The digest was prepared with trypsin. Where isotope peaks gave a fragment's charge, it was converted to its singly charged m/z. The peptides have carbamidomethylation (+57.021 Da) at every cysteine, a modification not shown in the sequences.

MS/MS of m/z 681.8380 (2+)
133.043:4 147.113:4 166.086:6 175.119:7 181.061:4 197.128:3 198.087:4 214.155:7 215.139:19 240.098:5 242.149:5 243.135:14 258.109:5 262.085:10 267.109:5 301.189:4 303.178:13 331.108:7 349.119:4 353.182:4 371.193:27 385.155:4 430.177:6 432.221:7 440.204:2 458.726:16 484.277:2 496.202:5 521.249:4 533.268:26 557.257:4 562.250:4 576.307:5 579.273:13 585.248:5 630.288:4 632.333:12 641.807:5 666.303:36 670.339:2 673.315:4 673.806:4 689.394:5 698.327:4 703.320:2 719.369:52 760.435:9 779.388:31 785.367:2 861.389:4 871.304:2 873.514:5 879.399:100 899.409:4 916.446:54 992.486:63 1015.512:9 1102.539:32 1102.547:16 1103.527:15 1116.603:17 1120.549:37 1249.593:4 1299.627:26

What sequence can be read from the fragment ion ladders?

The neutral mass is 1361.661 Da for the 2+ precursor at m/z 681.8380.

The y series goes from the C-terminus, and its starting value is water plus a proton (19.018):
y1 175.119: +156.101 = R
y ion 303.178: +128.059 = tentatively Q, or A + G, order unknown
y ion 432.221: +129.043 = E
y ion 533.268: +101.047 = T
y ion 632.333: +99.065 = V
y ion 719.369: +87.036 = S
y ion 879.399: +160.030 = C(+57.02)
y ion 992.486: +113.087 = L/I
y ion 1120.549: +128.063 = Q
y ion 1249.593: +129.044 = E
Last y -> MH+ (whole peptide): 113.08 = L/I

b ladder from the N-terminus, baseline proton = 1.007:
b2 243.135: +242.128 = tentatively E + L/I, or K + N, order unknown
b3 371.193: +128.058 = Q
b4 484.277: +113.084 = L/I

Together the steps give LEQLCSVTE[gap 128.059]R, with each open stretch written as its mass. L stands for leucine or isoleucine, which have the same mass.

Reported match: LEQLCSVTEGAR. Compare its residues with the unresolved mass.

128.059 Da is GA, whose residues add up to 128.059.
The peptide's calculated mass is 1361.661 Da.

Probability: 0.99
Ions assigned: 133.043 = Imm-C(cam), 175.119 = y1, 214.155 = int(QL-CO), 215.139 = a2, 240.098 = int(EQ-H2O), 242.149 = int(QL), 243.135 = b2, 258.109 = int(EQ), 303.178 = y3, 353.182 = b3-H2O, 371.193 = b3, 432.221 = y4, 440.204 = y8^2, 484.277 = b4, 533.268 = y5, 632.333 = y6, 719.369 = y7, 861.389 = y8-H2O, 879.399 = y8, 992.486 = y9, 1102.539 = y10-H2O, 1103.527 = y10-NH3, 1120.549 = y10, 1249.593 = y11